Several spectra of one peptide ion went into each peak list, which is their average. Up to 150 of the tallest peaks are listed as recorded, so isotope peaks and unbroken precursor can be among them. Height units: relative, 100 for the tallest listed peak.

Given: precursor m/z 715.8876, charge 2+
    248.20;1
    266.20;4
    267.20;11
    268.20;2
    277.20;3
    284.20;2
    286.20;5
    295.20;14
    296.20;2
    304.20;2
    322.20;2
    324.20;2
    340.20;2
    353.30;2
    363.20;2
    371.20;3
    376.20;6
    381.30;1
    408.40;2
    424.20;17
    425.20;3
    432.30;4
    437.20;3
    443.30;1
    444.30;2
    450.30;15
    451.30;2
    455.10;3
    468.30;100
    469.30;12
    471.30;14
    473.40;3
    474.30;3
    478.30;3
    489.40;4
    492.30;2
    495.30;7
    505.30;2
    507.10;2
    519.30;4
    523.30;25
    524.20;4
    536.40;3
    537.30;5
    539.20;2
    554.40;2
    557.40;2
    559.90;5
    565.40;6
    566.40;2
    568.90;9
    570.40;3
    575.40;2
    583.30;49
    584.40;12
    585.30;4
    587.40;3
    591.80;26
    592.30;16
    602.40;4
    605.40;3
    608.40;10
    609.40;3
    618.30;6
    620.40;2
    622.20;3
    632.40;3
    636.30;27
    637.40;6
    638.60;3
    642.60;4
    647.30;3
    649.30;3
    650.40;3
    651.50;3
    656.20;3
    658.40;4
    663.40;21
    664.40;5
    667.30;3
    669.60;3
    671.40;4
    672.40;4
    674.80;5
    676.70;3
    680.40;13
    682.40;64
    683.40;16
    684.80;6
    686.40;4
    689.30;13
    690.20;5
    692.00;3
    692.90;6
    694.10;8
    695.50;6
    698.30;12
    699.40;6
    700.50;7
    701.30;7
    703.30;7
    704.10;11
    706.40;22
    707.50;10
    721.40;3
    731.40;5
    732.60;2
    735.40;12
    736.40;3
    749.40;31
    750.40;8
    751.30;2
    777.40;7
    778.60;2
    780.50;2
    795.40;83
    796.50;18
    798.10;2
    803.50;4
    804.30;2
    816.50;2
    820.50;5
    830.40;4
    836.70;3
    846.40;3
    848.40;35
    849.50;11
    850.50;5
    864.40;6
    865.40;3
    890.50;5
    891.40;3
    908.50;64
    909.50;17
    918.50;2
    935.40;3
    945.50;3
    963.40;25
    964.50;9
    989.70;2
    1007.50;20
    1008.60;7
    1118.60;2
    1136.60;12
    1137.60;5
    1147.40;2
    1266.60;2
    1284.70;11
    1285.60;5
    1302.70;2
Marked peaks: 284.20 y2, 371.20 y3, 468.30 y4, 583.30 y5, 682.40 y6, 795.40 y7, 908.50 y8, 1007.50 y9, 1136.60 y10, 568.90 y10^2+, 295.20 b2, 424.20 b3, 523.30 b4, 636.30 b5, 749.40 b6, 848.40 b7, 963.40 b8, 1284.70 b11, 450.30 y4-H2O, 777.40 y7-H2O, 890.50 y8-H2O, 277.20 b2-H2O, 505.30 b4-H2O, 618.30 b5-H2O, 731.40 b6-H2O, 830.40 b7-H2O, 945.50 b8-H2O, 608.40 a5, 267.20 a2 or y2-NH3, 425.20 b3 iso1, 469.30 y4 iso1, 524.20 b4 iso1, 584.40 y5 iso1, 637.40 b5 iso1, 683.40 y6 iso1, 732.60 b6-H2O iso1, 750.40 b6 iso1, 778.60 y7-H2O iso1, 796.50 y7 iso1, 849.50 b7 iso1, 909.50 y8 iso1, 964.50 b8 iso1, 1008.60 y9 iso1, 1137.60 y10 iso1, 1285.60 b11 iso1
Peptide: FFEVILVDPSHK (almost certain, 99%)
Mods: none | Elemental formula: C69H103N15O18 | Theoretical neutral mass: 1429.7606 Da | Stretches of unproven order: none

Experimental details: Organism of origin: Schizosaccharomyces pombe. Dissociation method: CID. The fragment scans are low resolution (about ±0.5 m/z).